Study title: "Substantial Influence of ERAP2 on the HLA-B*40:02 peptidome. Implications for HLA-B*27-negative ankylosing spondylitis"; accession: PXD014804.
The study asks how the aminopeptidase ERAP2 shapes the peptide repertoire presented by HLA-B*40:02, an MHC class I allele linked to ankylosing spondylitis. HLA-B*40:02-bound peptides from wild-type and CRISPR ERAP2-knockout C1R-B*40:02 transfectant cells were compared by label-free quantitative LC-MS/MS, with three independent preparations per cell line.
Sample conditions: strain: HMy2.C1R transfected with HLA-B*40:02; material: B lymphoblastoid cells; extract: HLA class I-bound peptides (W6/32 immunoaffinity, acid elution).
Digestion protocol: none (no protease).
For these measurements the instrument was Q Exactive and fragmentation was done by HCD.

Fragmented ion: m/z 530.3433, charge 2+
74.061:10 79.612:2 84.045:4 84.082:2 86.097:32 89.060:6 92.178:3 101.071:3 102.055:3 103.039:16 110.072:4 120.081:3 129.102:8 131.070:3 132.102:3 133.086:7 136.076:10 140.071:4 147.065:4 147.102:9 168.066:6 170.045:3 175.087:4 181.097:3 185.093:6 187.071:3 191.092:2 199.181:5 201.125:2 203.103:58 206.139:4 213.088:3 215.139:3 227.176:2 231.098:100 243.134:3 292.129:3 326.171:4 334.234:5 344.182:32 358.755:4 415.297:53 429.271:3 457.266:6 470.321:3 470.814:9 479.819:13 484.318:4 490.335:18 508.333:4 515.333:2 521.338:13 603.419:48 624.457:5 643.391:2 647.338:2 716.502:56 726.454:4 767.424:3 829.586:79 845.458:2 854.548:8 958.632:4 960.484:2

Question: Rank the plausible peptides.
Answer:
1. TEILIFIIV-(-0.98) - 0.98

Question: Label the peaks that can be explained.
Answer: 231.098 is b2 | 829.586 is y7 | 203.103 is a2 | 716.502 is y6 | 603.419 is y5 | 344.182 is b3 | 86.097 is imm L/I | 490.335 is y4 | 521.338 is parent-H2O++ | 74.061 is a1 | 457.266 is b4 | 199.181 is internal IL-CO | 84.045 is imm E-H2O | 958.632 is y8 | 326.171 is b3-H2O | 102.055 is imm E | 120.081 is imm F | 243.134 is internal EI | 213.088 is b2-H2O | 429.271 is a4 | 215.139 is internal EI-CO | 227.176 is internal IL